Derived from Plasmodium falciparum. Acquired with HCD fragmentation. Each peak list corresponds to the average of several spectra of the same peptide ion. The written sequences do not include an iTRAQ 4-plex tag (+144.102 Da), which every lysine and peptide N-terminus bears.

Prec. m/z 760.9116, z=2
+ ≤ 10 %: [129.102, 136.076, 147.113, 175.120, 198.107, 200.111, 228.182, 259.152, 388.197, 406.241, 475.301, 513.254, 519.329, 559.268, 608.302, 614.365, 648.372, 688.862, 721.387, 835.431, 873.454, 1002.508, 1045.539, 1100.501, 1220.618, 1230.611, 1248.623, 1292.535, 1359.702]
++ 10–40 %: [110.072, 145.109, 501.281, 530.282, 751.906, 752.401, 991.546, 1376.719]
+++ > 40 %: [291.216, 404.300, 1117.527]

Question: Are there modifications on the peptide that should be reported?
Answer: No, none to report.

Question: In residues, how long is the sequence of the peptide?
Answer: It contains 10 residues.

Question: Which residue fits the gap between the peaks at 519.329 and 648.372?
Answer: Delta = 129.043; match: glutamate (E) (residue mass 129.043).

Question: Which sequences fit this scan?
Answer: RNDTLEEDLK
Confidence: 99%

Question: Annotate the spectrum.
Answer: 404.300 (y2+), 1117.527 (b8+), 291.216 (y1+), 530.282 (b3+), 752.401 (p-NH3++), 145.109 (whole tag), 751.906 (p-H2O++), 991.546 (y7+), 519.329 (y3+), 1100.501 (b8-NH3+), 648.372 (y4+), 1002.508 (b7+), 873.454 (b6+), 513.254 (b3-NH3+), 1220.618 (y9+), 559.268 (b8++), 1230.611 (b9+)